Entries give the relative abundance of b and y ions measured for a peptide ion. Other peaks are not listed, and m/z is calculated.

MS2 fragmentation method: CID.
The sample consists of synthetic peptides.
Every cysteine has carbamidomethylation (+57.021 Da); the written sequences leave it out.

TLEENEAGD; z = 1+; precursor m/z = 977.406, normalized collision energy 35
344.1816 39 b3+
391.1460 19 y4+
473.2242 78 b4+
505.1889 100 y5+
587.2672 211 b5+
634.2314 236 y6+
716.3098 821 b6+
763.2740 415 y7+
787.3469 999 b7+
844.3683 520 b8+
876.3582 3 y8+

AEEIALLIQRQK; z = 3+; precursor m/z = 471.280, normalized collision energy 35
138.0893 1 y2++
147.1128 1 y1+
201.0870 75 b2+
216.1399 1 y3++
275.1714 1 y2+
280.1692 1 y4++
330.1296 16 b3+
336.7112 3 y5++
393.2532 7 y6++
431.2725 1 y3+
443.2137 9 b4+
449.7953 16 y7++
485.3138 76 y8++
514.2507 2 b5+
541.8558 135 y9++
559.3311 1 y4+
569.3350 1 b10++
606.3771 999 y10++
627.3348 1 b6+
633.3643 1 b11++
670.8984 75 y11++
740.4189 1 b7+
785.4992 1 y6+
853.5029 1 b8+
898.5833 1 y7+
969.6204 1 y8+
981.5615 1 b9+
1137.6626 1 b10+

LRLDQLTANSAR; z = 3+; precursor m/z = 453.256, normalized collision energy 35
123.5817 1 y2++
167.0977 1 y3++
175.1190 13 y1+
192.1419 1 b3++
224.1192 9 y4++
246.1561 25 y2+
249.6554 3 b4++
259.6377 22 y5++
270.1924 8 b2+
310.1616 249 y6++
313.6847 32 b5++
333.1881 57 y3+
366.7036 40 y7++
370.2267 248 b6++
383.2765 6 b3+
420.7505 449 b7++
447.2310 999 y4+
456.2691 3 b8++
488.2463 3 y9++
498.3035 46 b4+
513.2905 48 b9++
518.2681 249 y5+
544.7884 5 y10++
556.8066 54 b10++
592.3251 12 b11++
619.3158 206 y6+
622.8389 13 y11++
626.3621 80 b5+
732.3999 12 y7+
739.4461 94 b6+
840.4938 19 b7+
860.4584 1 y8+
911.5309 5 b8+
1025.5739 1 b9+

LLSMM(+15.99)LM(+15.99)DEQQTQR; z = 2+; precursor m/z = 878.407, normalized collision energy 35
303.1775 85 y2+
314.2074 29 b3+
404.2252 377 y3+
445.2479 20 b4+
532.2838 436 y4+
592.2833 113 b5+
656.2870 156 y10++
660.3423 453 y5+
705.3674 96 b6+
721.8073 477 y11++
765.3233 999 y12++
789.3849 448 y6+
821.8653 123 y13++
852.4028 190 b7+
904.4119 494 y7+
967.4297 201 b8+
1051.4473 443 y8+
1096.4723 156 b9+
1164.5314 447 y9+
1224.5309 132 b10+
1311.5668 253 y10+
1352.5895 243 b11+
1442.6073 25 y11+
1453.6372 78 b12+
1529.6393 83 y12+
1581.6957 110 b13+